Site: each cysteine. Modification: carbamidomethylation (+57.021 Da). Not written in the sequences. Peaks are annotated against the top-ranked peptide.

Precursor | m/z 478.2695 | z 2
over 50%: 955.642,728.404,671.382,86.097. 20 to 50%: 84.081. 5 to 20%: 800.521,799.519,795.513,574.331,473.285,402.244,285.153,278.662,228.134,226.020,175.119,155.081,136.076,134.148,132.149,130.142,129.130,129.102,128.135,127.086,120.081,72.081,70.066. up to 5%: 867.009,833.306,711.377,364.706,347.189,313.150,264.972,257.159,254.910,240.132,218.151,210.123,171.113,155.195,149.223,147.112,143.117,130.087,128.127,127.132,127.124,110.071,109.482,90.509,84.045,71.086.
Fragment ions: 70.066 -> Imm-P; 86.097 -> Imm-L/I; 127.086 -> int(GP-CO); 143.117 -> int(GL-CO); 155.081 -> int(GP); 171.113 -> int(GL); 175.119 -> y1; 210.123 -> b3-H2O; 228.134 -> b3; 257.159 -> a4; 278.662 -> y5-H2O^2; 285.153 -> b4; 364.706 -> y7^2; 402.244 -> y3; 473.285 -> y4; 574.331 -> y5; 671.382 -> y6; 711.377 -> y7-NH3; 728.404 -> y7
Shortlist:
1. GGLGPTALNR: 0.99
PTMs: none | Molecular formula: C40H70N14O13 | Monoisotopic mass: 954.5247 Da | Precursor mass error: -0.2 ppm | Bonds covered: 6 of 9 | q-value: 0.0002 | Precursor neutral mass: 954.524 Da | Order not fixed by the main ion series: G1-L3, L8-N9

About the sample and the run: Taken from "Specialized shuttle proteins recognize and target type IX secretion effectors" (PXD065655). The specimen is from Flavobacterium johnsoniae. Conditions of this sample: strain: CJ1827 (streptomycin-resistant derivative of ATCC 17061); material: cell lysate; medium: Casitone Yeast Extract (CYE); extract: anti-GFP co-immunoprecipitation after DSSO cross-linking. For digestion, trypsin was used. Data acquired on Q Exactive Plus. The peak lists were processed by MaxQuant, which moves fragments of known charge to their 1+ m/z.